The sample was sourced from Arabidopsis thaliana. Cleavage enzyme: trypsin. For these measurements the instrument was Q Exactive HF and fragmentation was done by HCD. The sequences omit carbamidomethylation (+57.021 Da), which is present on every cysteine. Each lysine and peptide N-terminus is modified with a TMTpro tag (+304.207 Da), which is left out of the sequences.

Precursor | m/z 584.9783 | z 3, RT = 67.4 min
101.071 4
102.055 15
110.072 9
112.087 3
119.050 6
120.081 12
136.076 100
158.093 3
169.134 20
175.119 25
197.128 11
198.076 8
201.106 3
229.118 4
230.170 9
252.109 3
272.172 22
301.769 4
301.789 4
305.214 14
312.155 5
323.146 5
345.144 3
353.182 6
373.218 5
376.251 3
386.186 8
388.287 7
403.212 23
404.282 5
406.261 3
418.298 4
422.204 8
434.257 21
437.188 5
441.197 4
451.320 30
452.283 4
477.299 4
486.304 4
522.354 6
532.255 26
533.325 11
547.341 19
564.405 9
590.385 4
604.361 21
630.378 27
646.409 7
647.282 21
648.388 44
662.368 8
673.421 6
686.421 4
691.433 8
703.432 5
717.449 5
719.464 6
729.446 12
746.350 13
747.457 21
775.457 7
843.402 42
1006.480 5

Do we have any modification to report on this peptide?
No modifications to list.

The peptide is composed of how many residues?
Number of residues: 12.

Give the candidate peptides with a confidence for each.
ELTVYPVDEPMR - 0.99

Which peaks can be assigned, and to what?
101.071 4 unknown
102.055 15 Imm-E
110.072 9 unknown
112.087 3 Imm-R-NH3
119.050 6 unknown
120.081 12 unknown
136.076 100 Imm-Y
158.093 3 y1-NH3
169.134 20 internal-PV-CO
175.119 25 y1
197.128 11 internal-PV
198.076 8 unknown
201.106 3 unknown
229.118 4 unknown
230.170 9 unknown
252.109 3 unknown
272.172 22 unknown
301.769 4 unknown
301.789 4 unknown
305.214 14 whole tag
312.155 5 internal-PVD
323.146 5 unknown
345.144 3 unknown
353.182 6 unknown
373.218 5 unknown
376.251 3 unknown
386.186 8 y3-NH3
388.287 7 unknown
403.212 23 y3
404.282 5 unknown
406.261 3 a1
418.298 4 unknown
422.204 8 y7++
434.257 21 b1
437.188 5 unknown
441.197 4 internal-PVDE
451.320 30 unknown
452.283 4 unknown
477.299 4 unknown
486.304 4 unknown
522.354 6 unknown
532.255 26 y4
533.325 11 unknown
547.341 19 b2
564.405 9 unknown
590.385 4 unknown
604.361 21 unknown
630.378 27 b3-H2O
646.409 7 unknown
647.282 21 y5
648.388 44 b3
662.368 8 unknown
673.421 6 unknown
686.421 4 unknown
691.433 8 unknown
703.432 5 unknown
717.449 5 unknown
719.464 6 a4
729.446 12 b4-H2O
746.350 13 y6
747.457 21 b4
775.457 7 unknown
843.402 42 y7
1006.480 5 unknown

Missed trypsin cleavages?
No site was missed.

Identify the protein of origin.
GDSL esterase/lipase 22 (GLL22, Q1H583), residues 353 to 364; it is shared, with other genes numbering 3.

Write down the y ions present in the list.
y1, y3, y4, y5, y6 and y7.

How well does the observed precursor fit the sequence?
Theoretical m/z = 584.9769, thus error = +2.4 ppm.